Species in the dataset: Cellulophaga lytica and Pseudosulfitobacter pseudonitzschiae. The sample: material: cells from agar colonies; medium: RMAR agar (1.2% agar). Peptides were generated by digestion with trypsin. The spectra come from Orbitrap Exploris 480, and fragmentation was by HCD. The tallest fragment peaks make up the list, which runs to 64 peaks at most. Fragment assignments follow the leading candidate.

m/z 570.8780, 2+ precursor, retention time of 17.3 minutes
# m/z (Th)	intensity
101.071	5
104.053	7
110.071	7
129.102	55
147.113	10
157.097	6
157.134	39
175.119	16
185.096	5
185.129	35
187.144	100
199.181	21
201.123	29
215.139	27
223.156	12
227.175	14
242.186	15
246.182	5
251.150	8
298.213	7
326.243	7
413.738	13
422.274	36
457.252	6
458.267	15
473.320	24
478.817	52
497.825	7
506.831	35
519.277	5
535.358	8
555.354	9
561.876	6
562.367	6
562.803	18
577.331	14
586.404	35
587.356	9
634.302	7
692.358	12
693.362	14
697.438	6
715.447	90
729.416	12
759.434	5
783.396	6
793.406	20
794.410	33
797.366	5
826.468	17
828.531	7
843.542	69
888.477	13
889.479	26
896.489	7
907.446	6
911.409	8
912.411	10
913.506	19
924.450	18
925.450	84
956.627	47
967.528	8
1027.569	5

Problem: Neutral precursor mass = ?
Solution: That works out to 1139.741 Da: (m/z − 1.00728) × 2.

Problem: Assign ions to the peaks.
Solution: 715.447 y6; 843.542 y7; 129.102 y1-H2O; 478.817 y8++; 956.627 y8; 157.134 a2; 422.274 y7++; 185.129 b2; 586.404 y5; 473.320 y4; 147.113 y1; 555.354 b5; 535.358 y9++; 497.825 b9++; 298.213 b3; 561.876 prec-H2O++; 697.438 y6-H2O; 562.367 prec-NH3++

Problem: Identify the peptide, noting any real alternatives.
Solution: AIIKELGIRK
How sure: 0.99
Probable second peptide in the scan: TIMTDTTVTR (2+, m/z 569.79): 175.119 y1; 215.139 b2; 577.331 y5; 692.358 y6; 793.406 y7; 924.450 y8